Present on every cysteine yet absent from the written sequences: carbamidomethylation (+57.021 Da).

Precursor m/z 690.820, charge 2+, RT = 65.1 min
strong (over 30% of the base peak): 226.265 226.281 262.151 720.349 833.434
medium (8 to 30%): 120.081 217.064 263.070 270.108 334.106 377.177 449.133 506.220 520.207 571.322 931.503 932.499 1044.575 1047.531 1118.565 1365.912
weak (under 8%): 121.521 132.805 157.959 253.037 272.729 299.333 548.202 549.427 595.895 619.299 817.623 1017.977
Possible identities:
1. M[+15.9949]DADVLTIEN[+0.9840]SR (confidence 99%)
Chemical formula: C55H93N15O24S
Monoisotopic mass: 1379.6239 Da
Bond coverage: 9 of 11
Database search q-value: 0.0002
Interpreted peaks:
* 262.151 = y2
* 377.177 = y3
* 506.220 = y4
* 619.299 = y5
* 720.349 = y6
* 833.434 = y7
* 932.499 = y8
* 1047.531 = y9
* 1118.565 = y10
* 263.070 = b2
* 334.106 = b3
* 449.133 = b4
* 548.202 = b5
* 270.108 = b3-CH4SO
* 520.207 = a5

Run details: Organisms in this study: Synechocystis sp. PCC 6803 and Chlamydomonas reinhardtii. Recorded for this sample: extract: co-immunoprecipitation eluate, in-gel trypsin digest. Enzyme used for proteolysis: trypsin. The method of fragmentation was HCD.